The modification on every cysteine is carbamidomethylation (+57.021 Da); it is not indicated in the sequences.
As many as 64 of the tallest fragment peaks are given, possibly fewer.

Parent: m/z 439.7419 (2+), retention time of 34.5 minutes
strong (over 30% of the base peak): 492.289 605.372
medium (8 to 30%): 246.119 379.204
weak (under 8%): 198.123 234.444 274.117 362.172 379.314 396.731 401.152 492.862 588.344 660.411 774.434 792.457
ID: SWILFGR
Confidence in the match: secure, 98%
Formula: C43H63N11O9
Mass error: -13.4 ppm
Matched intensity: 94%
Bonds covered: 3 of 6
Source protein: proline--tRNA ligase (PDIGIT_LOCUS1736, A0A9W4XHH2)
Observed mass: 877.469 Da
Annotation:
246.119,a2
274.117,b2
379.204,y3
492.289,y4
588.344,y5-NH3
605.372,y5
774.434,y6-NH3

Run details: Sampled organism(s): Periconia digitata. Mycelium ground in liquid nitrogen, sequential Tris/NaCl/urea/guanidine extraction, reduction, alkylation, trypsin digestion, C18 cleanup; nanoUHPLC timsTOF Pro PASEF DDA, Aurora C18 column, 57 min gradient. Recorded for this sample: strain: Y3 (CNCM I-4278); material: mycelium. Protease used: trypsin. Instrument: timsTOF Pro.